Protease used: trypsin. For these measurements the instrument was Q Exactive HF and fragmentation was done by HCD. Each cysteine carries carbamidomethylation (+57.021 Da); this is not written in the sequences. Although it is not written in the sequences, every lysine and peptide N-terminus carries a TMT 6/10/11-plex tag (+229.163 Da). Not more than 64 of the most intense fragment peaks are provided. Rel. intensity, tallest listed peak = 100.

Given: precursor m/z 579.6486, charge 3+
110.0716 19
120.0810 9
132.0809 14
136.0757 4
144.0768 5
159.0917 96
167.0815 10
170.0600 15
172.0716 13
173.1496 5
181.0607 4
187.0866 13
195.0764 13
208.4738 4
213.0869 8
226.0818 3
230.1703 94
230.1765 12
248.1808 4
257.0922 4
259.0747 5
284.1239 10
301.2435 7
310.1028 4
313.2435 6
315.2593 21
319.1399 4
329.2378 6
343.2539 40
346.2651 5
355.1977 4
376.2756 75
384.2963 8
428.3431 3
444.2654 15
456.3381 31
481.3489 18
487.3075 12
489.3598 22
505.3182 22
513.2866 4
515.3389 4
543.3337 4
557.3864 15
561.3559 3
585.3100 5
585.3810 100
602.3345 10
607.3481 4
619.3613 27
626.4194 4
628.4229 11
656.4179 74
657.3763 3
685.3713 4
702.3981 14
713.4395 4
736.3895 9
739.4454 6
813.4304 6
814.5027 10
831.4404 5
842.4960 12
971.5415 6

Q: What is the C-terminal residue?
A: Lysine, written K.

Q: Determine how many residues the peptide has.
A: 10 residues long.

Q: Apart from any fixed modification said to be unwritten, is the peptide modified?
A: Yes. On the peptide: oxidation on M7.

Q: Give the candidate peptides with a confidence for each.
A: ILEAWEM(+15.99)NEK (near certain)

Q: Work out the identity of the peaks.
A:
ion	m/z
b3	585.3810
W immonium	159.0917
whole tag	230.1703
y1	376.2756
b4	656.4179
b1	343.2539
b2	456.3381
y3	619.3613
y2	505.3182
a1	315.2593
a3	557.3864
y4-CH4SO	702.3981
b5	842.4960
y2-H2O	487.3075
a4	628.4229
a5	814.5027
y3-NH3	602.3345
b6	971.5415
y5-CH4SO	831.4404
a2	428.3431

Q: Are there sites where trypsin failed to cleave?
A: It has none.

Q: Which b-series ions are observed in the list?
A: b1, b2, b3, b4, b5 and b6.

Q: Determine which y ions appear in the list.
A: y1, y2 and y3.